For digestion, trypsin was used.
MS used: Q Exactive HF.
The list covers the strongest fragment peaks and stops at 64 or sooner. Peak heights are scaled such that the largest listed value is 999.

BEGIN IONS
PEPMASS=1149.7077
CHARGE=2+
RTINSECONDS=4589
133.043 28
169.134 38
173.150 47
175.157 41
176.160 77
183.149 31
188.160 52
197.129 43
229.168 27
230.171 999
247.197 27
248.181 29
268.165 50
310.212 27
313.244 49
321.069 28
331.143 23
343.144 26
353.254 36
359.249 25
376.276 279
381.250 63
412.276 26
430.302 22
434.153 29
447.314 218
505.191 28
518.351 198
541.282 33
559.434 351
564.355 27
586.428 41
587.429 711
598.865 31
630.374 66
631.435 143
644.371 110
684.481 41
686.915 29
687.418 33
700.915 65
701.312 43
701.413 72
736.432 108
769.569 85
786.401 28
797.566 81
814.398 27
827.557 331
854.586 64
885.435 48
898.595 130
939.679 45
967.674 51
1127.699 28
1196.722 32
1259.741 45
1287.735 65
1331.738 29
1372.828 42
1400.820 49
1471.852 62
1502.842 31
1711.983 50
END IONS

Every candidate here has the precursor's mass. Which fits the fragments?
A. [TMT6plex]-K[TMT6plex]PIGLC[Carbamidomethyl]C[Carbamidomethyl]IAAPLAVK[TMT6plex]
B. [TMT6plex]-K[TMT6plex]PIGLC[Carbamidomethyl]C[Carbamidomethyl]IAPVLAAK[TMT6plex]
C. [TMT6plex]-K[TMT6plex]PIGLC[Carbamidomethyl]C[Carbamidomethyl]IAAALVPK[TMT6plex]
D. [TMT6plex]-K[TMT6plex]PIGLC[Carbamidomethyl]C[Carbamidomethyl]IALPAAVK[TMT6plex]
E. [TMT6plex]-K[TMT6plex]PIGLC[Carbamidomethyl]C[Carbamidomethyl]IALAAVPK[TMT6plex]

Choose B, [TMT6plex]-K[TMT6plex]PIGLC[Carbamidomethyl]C[Carbamidomethyl]IAPVLAAK[TMT6plex]. b and y ions matched in the spectrum: 17 for A, 20 for B, 17 for C, 17 for D and 17 for E.

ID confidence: 0.99
Matched peaks: [(376.276, "y1 +K[TMT6plex]"), (447.314, "y2 +A"), (518.351, "y3 +A"), (631.435, "y4 +L"), (827.557, "y6 +PV"), (898.595, "y7 +A"), (1331.738, "y10 +C[Carbamidomethyl]C[Carbamidomethyl]I"), (1711.983, "y14"), (587.429, "b1 +[TMT6plex]-K[TMT6plex]"), (684.481, "b2 +P"), (797.566, "b3 +I"), (854.586, "b4 +G"), (967.674, "b5 +L"), (1127.699, "b6 +C[Carbamidomethyl]"), (1287.735, "b7 +C[Carbamidomethyl]"), (644.371, "b7++"), (1400.820, "b8 +I"), (700.915, "b8++"), (1471.852, "b9 +A"), (736.432, "b9++"), (359.249, "y1-NH3"), (559.434, "a1"), (769.569, "a3"), (939.679, "a5"), (1259.741, "a7"), (1372.828, "a8"), (169.134, "int PV-CO"), (197.129, "int PV"), (268.165, "int PIG"), (310.212, "int PVL"), (321.069, "int C[Carbamidomethyl]C[Carbamidomethyl]"), (331.143, "int GLC[Carbamidomethyl]"), (381.250, "int PIGL"), (434.153, "int LC[Carbamidomethyl]C[Carbamidomethyl]"), (505.191, "int C[Carbamidomethyl]C[Carbamidomethyl]IA"), (541.282, "int PIGLC[Carbamidomethyl]"), (701.312, "int PIGLC[Carbamidomethyl]C[Carbamidomethyl]"), (133.043, "immonium C(cam)"), (230.171, "cleaved tag"), (701.413, "b8++ M+1")]